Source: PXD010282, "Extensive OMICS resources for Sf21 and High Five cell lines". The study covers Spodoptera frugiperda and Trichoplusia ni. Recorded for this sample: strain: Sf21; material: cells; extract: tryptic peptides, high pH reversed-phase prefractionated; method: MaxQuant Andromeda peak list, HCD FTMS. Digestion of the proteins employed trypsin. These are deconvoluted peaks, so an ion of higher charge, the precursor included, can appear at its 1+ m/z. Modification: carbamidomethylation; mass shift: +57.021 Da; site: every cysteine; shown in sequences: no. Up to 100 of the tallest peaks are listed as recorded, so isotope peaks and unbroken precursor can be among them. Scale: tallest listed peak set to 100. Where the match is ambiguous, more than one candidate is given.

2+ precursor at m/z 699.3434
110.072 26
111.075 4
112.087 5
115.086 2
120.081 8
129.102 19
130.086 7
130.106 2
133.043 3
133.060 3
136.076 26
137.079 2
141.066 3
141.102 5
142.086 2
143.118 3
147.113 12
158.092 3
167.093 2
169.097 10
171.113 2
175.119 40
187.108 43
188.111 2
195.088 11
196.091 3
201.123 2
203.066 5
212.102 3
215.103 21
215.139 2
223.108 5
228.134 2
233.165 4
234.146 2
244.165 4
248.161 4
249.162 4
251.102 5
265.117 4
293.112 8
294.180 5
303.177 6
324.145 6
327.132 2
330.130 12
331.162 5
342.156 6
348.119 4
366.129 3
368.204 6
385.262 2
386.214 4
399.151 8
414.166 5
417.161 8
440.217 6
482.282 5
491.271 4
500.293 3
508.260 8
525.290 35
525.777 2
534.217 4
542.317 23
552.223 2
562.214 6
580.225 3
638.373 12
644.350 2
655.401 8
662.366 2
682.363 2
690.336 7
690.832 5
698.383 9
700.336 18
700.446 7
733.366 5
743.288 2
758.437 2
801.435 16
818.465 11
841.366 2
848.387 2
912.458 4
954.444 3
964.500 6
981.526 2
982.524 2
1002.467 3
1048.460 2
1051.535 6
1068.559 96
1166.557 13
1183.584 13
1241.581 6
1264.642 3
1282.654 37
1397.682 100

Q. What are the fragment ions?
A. 175.119 y1 +R, 542.317 y4 +PNR, 655.401 y5 +I, 818.465 y6 +Y, 981.526 y7 +Y, 491.271 y7++, 1068.559 y8 +S, 1183.584 y9 +D, 1282.654 y10 +V, 215.103 b2 +DV, 330.130 b3 +D, 417.161 b4 +S, 580.225 b5 +Y, 743.288 b6 +Y, 158.092 y1-NH3, 525.290 y4-NH3, 638.373 y5-NH3, 801.435 y6-NH3, 964.500 y7-NH3, 1051.535 y8-NH3, 525.777 y8-H2O++, 1166.557 y9-NH3, 1264.642 y10-H2O, 399.151 b4-H2O, 562.214 b5-H2O, 187.108 a2, 690.336 p-H2O++, 1397.682 p, 203.066 internal DS, 212.102 internal PN, 223.108 internal SY-CO, 251.102 internal SY, 327.132 internal YY, 348.119 internal DSY-H2O, 366.129 internal DSY, 368.204 internal PNR, 414.166 internal SYY, 440.217 internal YYI, 112.087 imm(R-NH3), 136.076 imm(Y), 137.079 imm(Y) M+1, 188.111 a2 M+1, 690.832 p-H2O++ M+1, 982.524 y7 M+1

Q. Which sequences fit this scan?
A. DVDSYYIPNRR
Confidence: 99%

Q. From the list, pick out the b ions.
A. b2, b3, b4, b5 and b6.

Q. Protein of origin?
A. DNA ligase 4 (SFRICE_010718, A0A2H1VB16, Spodoptera frugiperda), residues 938 to 948; number of other genes with the same peptide: 1.

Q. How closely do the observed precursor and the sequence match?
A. The m/z calculates to 699.3440, so the error is -0.9 ppm.

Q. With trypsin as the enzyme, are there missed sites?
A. Cleavage did not occur after R10; the total is 1.